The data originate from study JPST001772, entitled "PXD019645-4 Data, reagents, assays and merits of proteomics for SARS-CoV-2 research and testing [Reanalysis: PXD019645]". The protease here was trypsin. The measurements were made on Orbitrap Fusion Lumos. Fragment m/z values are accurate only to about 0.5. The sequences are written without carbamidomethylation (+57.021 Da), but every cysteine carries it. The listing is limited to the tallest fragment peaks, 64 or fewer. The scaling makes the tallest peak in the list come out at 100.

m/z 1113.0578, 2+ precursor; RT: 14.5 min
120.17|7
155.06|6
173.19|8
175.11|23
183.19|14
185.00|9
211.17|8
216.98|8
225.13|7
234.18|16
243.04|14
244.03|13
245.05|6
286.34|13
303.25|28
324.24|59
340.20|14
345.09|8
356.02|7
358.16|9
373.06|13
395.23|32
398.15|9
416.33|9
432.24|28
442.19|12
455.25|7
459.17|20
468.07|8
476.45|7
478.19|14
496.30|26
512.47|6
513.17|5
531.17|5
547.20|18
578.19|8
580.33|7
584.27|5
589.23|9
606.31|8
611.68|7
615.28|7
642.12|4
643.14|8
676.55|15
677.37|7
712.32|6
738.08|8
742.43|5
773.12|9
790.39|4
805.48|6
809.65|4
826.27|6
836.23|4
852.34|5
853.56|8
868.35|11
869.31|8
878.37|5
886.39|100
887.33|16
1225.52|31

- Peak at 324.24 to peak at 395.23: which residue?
  The two peaks differ by 70.99; this matches alanine (A), residue mass 71.04.

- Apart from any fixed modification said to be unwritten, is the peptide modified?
  Yes. Reportable: cyclisation to pyroglutamate on the N-terminus.

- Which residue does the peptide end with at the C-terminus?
  The residue is arginine (R).

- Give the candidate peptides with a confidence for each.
  [Gln->pyro-Glu]-QVLATDQNFPLEPIEDEKR
Est. probability: 99%

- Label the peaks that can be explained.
  - 120.17: Imm-F
- 175.11: y1
- 183.19: a2
- 211.17: b2
- 303.25: y2
- 324.24: b3
- 395.23: b4
- 432.24: y3
- 478.19: b5-18
- 496.30: b5
- 547.20: y4
- 853.56: b8
- 868.35: y7-18
- 869.31: y7-18+i
- 886.39: y7
- 887.33: y7+i
- 1225.52: y10